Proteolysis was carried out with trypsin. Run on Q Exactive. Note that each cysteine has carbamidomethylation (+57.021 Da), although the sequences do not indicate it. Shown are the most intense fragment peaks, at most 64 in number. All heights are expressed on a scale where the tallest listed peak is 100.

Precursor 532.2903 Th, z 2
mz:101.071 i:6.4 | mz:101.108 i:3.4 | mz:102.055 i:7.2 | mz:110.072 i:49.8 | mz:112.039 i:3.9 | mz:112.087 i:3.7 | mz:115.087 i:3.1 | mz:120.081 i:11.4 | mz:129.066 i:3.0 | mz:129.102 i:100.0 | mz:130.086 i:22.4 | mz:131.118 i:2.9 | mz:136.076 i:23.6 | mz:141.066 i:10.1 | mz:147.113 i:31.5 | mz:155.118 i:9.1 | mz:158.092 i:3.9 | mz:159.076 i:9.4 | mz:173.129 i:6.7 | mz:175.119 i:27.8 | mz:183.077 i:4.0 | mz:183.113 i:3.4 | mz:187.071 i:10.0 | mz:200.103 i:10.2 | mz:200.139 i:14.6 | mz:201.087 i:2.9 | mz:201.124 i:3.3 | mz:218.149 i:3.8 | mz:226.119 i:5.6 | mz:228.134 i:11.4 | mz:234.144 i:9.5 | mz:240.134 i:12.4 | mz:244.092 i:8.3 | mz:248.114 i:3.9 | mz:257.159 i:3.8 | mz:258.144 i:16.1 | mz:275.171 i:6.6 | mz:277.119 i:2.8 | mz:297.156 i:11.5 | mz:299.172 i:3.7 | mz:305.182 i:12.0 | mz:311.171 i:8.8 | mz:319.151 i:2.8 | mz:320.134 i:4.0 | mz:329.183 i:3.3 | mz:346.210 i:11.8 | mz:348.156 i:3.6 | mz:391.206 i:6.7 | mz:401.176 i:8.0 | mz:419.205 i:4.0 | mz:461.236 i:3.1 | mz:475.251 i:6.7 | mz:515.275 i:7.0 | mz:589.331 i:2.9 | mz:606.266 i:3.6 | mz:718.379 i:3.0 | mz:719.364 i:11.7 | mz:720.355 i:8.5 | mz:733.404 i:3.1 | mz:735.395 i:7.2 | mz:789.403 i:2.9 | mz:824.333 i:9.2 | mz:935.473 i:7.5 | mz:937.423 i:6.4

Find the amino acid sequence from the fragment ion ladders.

A neutral mass of 1062.566 Da follows from the precursor at m/z 532.2903 with charge 2+.

y series, C-terminal end first, starting from the mass of water plus a proton (19.018):
y1 147.113: +128.095 = K
y2 275.171: +128.058 = Q
y3 346.210: +71.039 = A
y4 475.251: +129.041 = E
y6 735.395: +260.144 = a mass that would fit F + L/I
y8 935.473: +200.078 = a mass that would fit A + E
Delta mass, final y ion to intact peptide (MH+): 128.10 = K

b series, read from the N-terminus, starting from a proton (1.007):
b2 200.139: +199.132 = a mass that would fit A + K
b3 329.183: +129.044 = E
b5 589.331: +260.148 = a mass that would fit F + L/I
b6 718.379: +129.048 = E
b7 789.403: +71.024 = A
Delta (MH+ - H2O - last b): 256.16 = a mass that would fit K + Q

Given the precursor mass, the b ion at 200.139 and the y ion at 935.473 break bonds that are 71.03 apart: A

Combined: KAE[gap 260.148]EAQK. These steps give only the mass of each gap.

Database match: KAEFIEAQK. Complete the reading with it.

- FI: calculated 260.152, observed 260.148
Total: 1062.571 Da calculated, 1062.566 Da from the precursor.

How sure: 99%
Peak identities: 101.071 [imm Q], 101.108 [a1], 102.055 [imm E], 120.081 [imm F], 129.102 [y1-H2O], 130.086 [y1-NH3], 147.113 [y1], 183.113 [b2-NH3], 200.139 [b2], 257.159 [y2-H2O], 258.144 [y2-NH3], 275.171 [y2], 311.171 [b3-H2O], 329.183 [b3], 346.210 [y3], 348.156 [int(AEF)], 461.236 [int(AEFI)], 475.251 [y4], 589.331 [b5], 718.379 [b6], 735.395 [y6], 789.403 [b7], 935.473 [y8]